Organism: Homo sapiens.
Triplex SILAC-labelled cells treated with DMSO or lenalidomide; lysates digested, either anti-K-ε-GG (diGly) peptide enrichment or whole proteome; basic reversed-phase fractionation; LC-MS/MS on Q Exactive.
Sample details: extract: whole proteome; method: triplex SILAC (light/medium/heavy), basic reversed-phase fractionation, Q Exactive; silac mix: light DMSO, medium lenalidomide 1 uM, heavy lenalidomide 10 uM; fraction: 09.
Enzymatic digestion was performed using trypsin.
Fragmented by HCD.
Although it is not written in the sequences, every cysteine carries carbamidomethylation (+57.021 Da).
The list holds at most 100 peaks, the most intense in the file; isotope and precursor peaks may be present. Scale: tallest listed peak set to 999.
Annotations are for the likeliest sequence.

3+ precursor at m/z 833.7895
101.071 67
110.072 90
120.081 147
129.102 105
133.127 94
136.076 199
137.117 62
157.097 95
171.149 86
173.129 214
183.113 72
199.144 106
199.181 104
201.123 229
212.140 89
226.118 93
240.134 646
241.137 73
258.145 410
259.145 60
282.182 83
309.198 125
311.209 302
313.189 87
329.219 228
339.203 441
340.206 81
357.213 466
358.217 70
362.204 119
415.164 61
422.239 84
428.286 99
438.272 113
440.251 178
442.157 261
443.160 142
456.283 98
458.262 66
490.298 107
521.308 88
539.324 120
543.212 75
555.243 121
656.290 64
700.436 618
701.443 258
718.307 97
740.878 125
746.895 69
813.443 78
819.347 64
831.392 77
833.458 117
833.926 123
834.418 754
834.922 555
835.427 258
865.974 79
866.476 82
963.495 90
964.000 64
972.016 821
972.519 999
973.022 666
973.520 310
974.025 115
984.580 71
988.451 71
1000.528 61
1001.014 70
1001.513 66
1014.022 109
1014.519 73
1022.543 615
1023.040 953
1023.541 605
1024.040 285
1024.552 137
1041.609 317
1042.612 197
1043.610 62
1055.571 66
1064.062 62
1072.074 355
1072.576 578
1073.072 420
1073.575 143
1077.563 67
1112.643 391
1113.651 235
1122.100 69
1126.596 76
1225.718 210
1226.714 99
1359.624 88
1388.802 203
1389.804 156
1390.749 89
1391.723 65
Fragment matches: y18 2+ iso1 (972.519); y19 2+ iso1 (1023.040); y18 2+ (972.016); y18 2+ iso2 (973.022); b3-H2O (240.134); y6 (700.436); y19 2+ (1022.543); y19 2+ iso2 (1023.541); y20 2+ iso1 (1072.576); b4 (357.213); b4-H2O (339.203); y20 2+ iso2 (1073.072); b3 (258.145); y11 (1112.643); y20 2+ (1072.074); y10 (1041.609); y18 2+ iso3 (973.520); y19 2+ iso3 (1024.040); internal-PDND (442.157); y6 iso1 (701.443); y11 iso1 (1113.651); internal-TV (201.123); a4 (329.219); internal-TV-CO (173.129); y12 (1225.718); y13 (1388.802); imm(Y) (136.076); y10 iso1 (1042.612); y13 iso1 (1389.804); y20 2+ iso3 (1073.575); internal-PDND iso1 (443.160); internal-PDNDI (555.243); b6-H2O (539.324); y3 (362.204); b5-H2O (438.272); y19-NH3 2+ (1014.022); y4 (490.298); internal-VV (199.144); a2 (129.102); y12 iso1 (1226.714); a5 (428.286); b5 (456.283); internal-PDNDIY (718.307); b2 (157.097); y18-NH3 2+ (963.495); y10 2+ (521.308); internal-VV-CO (171.149); y16 2+ iso1 (866.476); b4-H2O iso1 (340.206); y16 2+ (865.974); b22 2+ (1126.596); b3-H2O iso1 (241.137); y19-NH3 2+ iso1 (1014.519); internal-TV-H2O (183.113); y9 (984.580); b4 iso1 (358.217); imm(Q) (101.071); y18-NH3 2+ iso1 (964.000); y10 iso2 (1043.610); b3 iso1 (259.145)
Top candidate: VGTVVTPDNDIYIAGGQVPLKNTK
P(correct): 99%
Modified residues: none
Elemental formula: C111H183N29O36
Calculated monoisotopic mass: 2498.3381 Da
Precursor error: +3.4 ppm
Species: Homo sapiens
Order taken from the database: V1-G2, P7-D8, N9-I11, G16-V18, P19-L20, T23-K24